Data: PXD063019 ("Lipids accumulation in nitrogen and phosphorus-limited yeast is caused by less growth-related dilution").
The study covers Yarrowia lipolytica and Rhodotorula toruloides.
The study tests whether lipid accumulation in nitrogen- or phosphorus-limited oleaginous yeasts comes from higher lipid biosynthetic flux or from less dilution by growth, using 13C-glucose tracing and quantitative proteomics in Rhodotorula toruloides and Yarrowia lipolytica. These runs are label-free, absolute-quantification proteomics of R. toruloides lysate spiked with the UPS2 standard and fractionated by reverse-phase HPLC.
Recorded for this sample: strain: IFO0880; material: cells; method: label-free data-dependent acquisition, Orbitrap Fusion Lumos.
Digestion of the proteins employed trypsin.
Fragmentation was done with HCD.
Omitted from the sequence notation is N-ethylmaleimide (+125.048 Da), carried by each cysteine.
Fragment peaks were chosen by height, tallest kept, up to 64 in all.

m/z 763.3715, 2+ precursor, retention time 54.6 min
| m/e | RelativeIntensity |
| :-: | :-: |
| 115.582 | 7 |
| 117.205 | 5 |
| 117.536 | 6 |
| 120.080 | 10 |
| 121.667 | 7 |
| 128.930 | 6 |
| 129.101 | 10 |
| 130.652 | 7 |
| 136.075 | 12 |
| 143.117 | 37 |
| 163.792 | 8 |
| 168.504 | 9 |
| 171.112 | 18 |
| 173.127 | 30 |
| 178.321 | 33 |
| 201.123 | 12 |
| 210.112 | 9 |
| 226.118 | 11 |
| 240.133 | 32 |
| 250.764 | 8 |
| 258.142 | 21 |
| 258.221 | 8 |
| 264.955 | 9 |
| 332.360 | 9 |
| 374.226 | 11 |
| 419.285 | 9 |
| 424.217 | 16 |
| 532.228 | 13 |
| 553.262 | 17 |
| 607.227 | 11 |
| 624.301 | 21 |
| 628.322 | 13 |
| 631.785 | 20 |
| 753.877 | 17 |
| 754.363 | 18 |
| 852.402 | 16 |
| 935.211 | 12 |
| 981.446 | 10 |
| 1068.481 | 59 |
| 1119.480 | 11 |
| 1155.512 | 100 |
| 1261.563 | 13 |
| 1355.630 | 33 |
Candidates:
#1 GISLSSEDLAEYNK, 99%
Modifications: none; Chemical formula: C65H104N16O26; Calculated monoisotopic mass: 1524.7308 Da; Matched intensity: 62%; Bond coverage: 9 of 13; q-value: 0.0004; Stretches of unproven order: G1-I2, D8-L9, Y12-K14
Matched peaks: 129.101 y(1)-H2O; 136.075 imm. Y; 143.117 a(2); 171.112 b(2); 173.127 internal IS-CO; 201.123 internal IS; 240.133 b(3)-H2O; 258.142 b(3); 424.217 y(3); 553.262 y(4); 624.301 y(5); 754.363 precursor-H2O 2+; 852.402 y(7); 981.446 y(8); 1068.481 y(9); 1155.512 y(10); 1355.630 y(12)